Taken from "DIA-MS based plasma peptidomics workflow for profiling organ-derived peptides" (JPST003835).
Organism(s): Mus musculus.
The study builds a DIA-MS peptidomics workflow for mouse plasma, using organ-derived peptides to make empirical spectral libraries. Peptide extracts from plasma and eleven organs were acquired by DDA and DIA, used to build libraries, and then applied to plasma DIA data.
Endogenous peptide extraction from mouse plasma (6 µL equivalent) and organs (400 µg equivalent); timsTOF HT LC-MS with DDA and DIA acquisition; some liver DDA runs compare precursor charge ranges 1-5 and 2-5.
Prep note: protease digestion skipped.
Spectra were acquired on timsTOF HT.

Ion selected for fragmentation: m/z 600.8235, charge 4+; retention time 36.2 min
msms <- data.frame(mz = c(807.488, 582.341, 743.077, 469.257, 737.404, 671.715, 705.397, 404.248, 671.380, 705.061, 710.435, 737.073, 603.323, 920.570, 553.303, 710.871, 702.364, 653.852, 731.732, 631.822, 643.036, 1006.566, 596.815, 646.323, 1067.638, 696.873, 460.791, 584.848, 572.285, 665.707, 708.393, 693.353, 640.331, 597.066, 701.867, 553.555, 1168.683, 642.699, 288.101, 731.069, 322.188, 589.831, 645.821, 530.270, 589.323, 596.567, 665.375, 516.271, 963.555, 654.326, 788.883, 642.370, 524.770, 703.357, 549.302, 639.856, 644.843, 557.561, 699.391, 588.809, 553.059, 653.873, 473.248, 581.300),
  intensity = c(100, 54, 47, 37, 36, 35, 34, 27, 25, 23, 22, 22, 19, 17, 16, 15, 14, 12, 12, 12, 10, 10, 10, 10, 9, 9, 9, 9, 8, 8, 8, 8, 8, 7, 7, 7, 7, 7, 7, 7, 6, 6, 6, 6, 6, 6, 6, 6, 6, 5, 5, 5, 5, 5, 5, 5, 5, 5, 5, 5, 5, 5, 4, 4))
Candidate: [Acetyl]-MNTSFTRKSHTFLPKLFFR (prob. 99%)
Elemental formula: C112H170N30O27S
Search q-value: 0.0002
Protein match: 2',3'-cyclic-nucleotide 3'-phosphodiesterase (Cnp, P16330)
Protein positions: 1-19
Organism: Mus musculus
Order not fixed by the main ion series: F5-H10, F18-R19
Fragment matches: 288.101 b2 | 322.188 y2 | 404.248 y6 2+ | 460.791 y7 2+ | 469.257 y3 | 557.561 y18 4+ | 582.341 y4 | 584.848 y9 2+ | 596.567 prec-NH3 4+ | 596.815 prec-NH3 4+ M+1 | 597.066 prec-NH3 4+ M+2 | 642.370 y15 3+ | 642.699 y15 3+ M+1 | 643.036 y15 3+ M+2 | 671.380 y16 3+ | 671.715 y16 3+ M+1 | 705.061 y17 3+ | 705.397 y17 3+ M+1 | 710.435 y5 | 743.077 y18 3+ | 788.883 b13-NH3 2+ | 807.488 y6 | 920.570 y7 | 1006.566 y16 2+ | 1067.638 y8 | 1168.683 y9